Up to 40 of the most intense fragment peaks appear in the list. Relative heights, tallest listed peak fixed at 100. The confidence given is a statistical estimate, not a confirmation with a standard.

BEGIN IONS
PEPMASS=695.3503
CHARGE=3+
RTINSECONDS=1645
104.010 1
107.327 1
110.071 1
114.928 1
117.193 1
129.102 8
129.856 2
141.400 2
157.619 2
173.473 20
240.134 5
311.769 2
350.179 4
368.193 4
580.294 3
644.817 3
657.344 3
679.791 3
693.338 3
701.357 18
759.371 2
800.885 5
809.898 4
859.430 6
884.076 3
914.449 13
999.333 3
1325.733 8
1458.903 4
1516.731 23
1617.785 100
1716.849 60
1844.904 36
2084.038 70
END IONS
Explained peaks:
580.294	y9^2+
644.817	y10^2+ +E
701.357	y11^2+ +L
1516.731	y12 +D
1617.785	y13 +T
1716.849	y14 +V
1844.904	y15 +Q
240.134	b2 +(pyro)-QK
368.193	b3 +Q
800.885	y13-17^2+
914.449	y15-17^2+
350.179	b3-18
2084.038	parent
Top hit: (pyro)-QKQVTDLEAEREQKQRD
Confidence: 90%
PTMs: cyclisation to pyroglutamate on the N-terminus | Formula: C85H142N28O33 | Error: -0.2 ppm | Protein match: TNFAIP3-interacting protein 1 (TNIP1, Q15025) | Protein's organism: Homo sapiens | Measured neutral mass: 2083.029 Da

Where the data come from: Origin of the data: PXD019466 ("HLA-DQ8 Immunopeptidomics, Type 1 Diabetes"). Organism of origin: Homo sapiens. Cells lysed, HLA-DQ purified with anti-DQ antibody (SPV-L3), peptides eluted with acetic acid, RP-HPLC fractionated, concatenated fractions analysed by nanoLC on Orbitrap Fusion, data-dependent acquisition. Experimental condition: material: B lymphoblastoid cells (EBV-transformed), HLA-DQ8 immunopurified peptides; extract: anti-HLA-DQ immunoaffinity, acid elution. Protease digestion: not performed. Acquired on Orbitrap Fusion.